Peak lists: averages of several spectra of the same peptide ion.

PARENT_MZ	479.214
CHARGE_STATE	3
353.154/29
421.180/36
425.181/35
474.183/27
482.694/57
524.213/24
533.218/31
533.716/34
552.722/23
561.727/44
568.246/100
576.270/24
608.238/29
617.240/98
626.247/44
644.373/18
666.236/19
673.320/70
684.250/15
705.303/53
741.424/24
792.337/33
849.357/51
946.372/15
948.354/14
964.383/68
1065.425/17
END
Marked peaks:
- 353.15: y5^2
- 421.18: y3
- 425.18: y7^2
- 474.18: y8-17^2
- 482.69: y8^2
- 524.21: y9-18^2
- 533.22: y9^2
- 533.72: y9^2+i
- 552.72: y10-18^2
- 561.73: y10^2
- 568.25: y4
- 617.24: y11-18^2
- 626.25: y11^2
- 705.30: y5
- 792.34: y6
- 849.36: y7
- 946.37: y8-18
- 964.38: y8
- 1065.43: y9
Sequences that fit:
* ALEGTN[Deamidated]GSHFMDR [99%]
PTMs: deamidation on N6 | Chemical formula: C59H90N18O22S | Monoisotopic mass: 1434.6198 Da | Matched intensity: 79% | Cleavages seen: 9 of 12

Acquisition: The sample derives from Zea mays. The spectra were recorded with CID fragmentation.